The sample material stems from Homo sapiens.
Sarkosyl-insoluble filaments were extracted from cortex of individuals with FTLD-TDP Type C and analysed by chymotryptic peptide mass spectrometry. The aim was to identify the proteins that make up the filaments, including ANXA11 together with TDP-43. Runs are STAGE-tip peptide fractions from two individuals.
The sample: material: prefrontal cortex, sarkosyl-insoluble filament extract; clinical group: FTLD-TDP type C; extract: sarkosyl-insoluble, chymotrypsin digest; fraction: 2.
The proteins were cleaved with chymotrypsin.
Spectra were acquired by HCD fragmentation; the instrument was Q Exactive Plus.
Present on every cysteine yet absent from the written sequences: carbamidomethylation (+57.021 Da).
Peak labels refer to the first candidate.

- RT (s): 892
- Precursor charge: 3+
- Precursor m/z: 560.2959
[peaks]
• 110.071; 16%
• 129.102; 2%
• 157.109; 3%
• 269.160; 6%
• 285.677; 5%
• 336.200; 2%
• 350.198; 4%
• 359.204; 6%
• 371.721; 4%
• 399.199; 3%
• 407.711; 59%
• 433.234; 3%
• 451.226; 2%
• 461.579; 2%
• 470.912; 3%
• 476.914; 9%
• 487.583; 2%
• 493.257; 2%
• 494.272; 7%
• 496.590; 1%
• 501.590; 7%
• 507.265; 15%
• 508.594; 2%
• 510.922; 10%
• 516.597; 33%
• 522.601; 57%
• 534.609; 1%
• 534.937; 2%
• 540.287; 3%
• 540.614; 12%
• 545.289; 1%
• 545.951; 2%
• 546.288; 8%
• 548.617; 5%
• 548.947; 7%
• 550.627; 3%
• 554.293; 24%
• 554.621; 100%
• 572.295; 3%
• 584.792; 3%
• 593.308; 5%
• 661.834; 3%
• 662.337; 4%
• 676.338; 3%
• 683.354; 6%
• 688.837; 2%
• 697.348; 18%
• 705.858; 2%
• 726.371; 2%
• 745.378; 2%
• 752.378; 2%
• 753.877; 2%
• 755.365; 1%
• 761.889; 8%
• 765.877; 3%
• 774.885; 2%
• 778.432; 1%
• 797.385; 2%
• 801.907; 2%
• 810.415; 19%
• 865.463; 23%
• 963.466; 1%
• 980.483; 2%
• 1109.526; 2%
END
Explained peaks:
110.071: imm(H)
269.160: y2
285.677: b5 2+
350.198: b6 2+
399.199: b7-NH3 2+
407.711: b7 2+
433.234: y8 2+
451.226: b8 2+
494.272: y5
554.293: precursor-H2O 3+
554.621: precursor-NH3 3+
584.792: b10-NH3 2+
593.308: b10 2+
661.834: b12-NH3 2+
662.337: b12-NH3 2+ isotope
697.348: b13-NH3 2+
705.858: b13 2+
726.371: y13 2+
761.889: y14 2+
765.877: b14-NH3 2+
778.432: y7
797.385: b7-NH3
865.463: y8
963.466: y9-NH3
980.483: y9
1109.526: y10
Candidates:
- RAVSREDSQRPGAHL - confident, 99%
PTMs: none | Calculated monoisotopic mass: 1677.8659 Da | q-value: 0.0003 | Measured neutral mass: 1677.866 Da | Stretches of unproven order: V3-R5, Q9-R10, P11-A13, H14-L15